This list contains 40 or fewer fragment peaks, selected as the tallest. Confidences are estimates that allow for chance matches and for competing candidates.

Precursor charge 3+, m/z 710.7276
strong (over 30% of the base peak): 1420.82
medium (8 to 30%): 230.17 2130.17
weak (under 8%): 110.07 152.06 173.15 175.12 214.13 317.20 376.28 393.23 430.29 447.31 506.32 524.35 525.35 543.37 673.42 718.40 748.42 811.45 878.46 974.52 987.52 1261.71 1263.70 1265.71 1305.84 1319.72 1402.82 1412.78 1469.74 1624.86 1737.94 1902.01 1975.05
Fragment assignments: 376.28 [y1 +K[TMT6plex]], 811.45 [y5], 1412.78 [y8 +EK[TMT6plex]D], 1624.86 [y10 +PD], 1737.94 [y11 +L], 393.23 [b1 +[TMT6plex]-Y], 506.32 [b2 +L], 718.40 [b4 +PD], 1319.72 [b7 +EK[TMT6plex]D], 2130.17 [precursor], 230.17 [cleaved tag]
Likeliest peptide: [TMT6plex]-YLPDEK[TMT6plex]DTYGNK[TMT6plex]
Confidence: high
Could also be: none in contention
Elemental formula: C88[13C]12H155N18[15N]3O29
Mass error: -0.2 ppm
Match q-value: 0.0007
Protein match: Proto-oncogene c-Rel (REL, Q04864)
Location: 279-290
Observed mass: 2129.161 Da
Order not shown by the fragments: P3-D4, E5-D7, T8-N11

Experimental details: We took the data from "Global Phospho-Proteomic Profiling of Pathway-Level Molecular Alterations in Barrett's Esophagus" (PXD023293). The sample comes from Homo sapiens. Sample conditions: material: esophageal biopsy; multiplexed: Barrett's esophagus, paired adjacent normal and non-Barrett's control biopsies. Protease: trypsin. MS used: Q Exactive HF-X. Fragment peaks have been charge-reduced to 1+ wherever their charge could be determined.